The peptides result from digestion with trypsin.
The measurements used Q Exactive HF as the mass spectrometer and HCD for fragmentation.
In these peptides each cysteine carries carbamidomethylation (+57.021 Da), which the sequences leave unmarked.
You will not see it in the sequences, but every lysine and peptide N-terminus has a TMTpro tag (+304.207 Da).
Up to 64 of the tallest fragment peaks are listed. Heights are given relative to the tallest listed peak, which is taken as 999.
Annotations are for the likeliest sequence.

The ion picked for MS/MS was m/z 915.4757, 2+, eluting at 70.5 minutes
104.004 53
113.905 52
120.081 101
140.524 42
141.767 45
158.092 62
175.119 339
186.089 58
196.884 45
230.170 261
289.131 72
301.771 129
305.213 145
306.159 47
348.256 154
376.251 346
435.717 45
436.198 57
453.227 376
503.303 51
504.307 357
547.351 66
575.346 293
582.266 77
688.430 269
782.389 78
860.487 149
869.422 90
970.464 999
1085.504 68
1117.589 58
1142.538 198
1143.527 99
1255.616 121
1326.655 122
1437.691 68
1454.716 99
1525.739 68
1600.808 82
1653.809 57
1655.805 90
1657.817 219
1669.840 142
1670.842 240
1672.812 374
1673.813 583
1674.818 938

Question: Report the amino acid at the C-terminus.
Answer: Arginine (R)

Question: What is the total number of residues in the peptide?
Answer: Residue count: 14.

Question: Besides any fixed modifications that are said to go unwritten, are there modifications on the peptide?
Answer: No modification to report.

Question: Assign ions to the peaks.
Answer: 175.119 = y1; 306.159 = y2; 453.227 = y3; 582.266 = y4; 782.389 = y6; 869.422 = y7; 970.464 = y8; 1085.504 = y9; 1255.616 = y11; 1326.655 = y12; 1454.716 = y13; 376.251 = b1; 504.307 = b2; 575.346 = b3; 688.430 = b4; 860.487 = b6; 1655.805 = b13; 158.092 = y1-NH3; 289.131 = y2-NH3; 436.198 = y3-NH3; 1437.691 = y13-NH3; 1117.589 = b9-H2O; 348.256 = a1; 547.351 = a3; 120.081 = Imm-F; 305.213 = intact tag

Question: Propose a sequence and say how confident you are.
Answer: AQALGDTSSLEFMR
Estimated probability: 99%

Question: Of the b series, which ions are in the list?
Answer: b1, b2, b3, b4, b6 and b13.

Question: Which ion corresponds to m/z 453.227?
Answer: It is y3 at m/z 453.227: the last 3 residues (FMR), charge 1+.

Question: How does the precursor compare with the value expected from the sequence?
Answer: The expected m/z is 915.4730, making the error +3.0 ppm.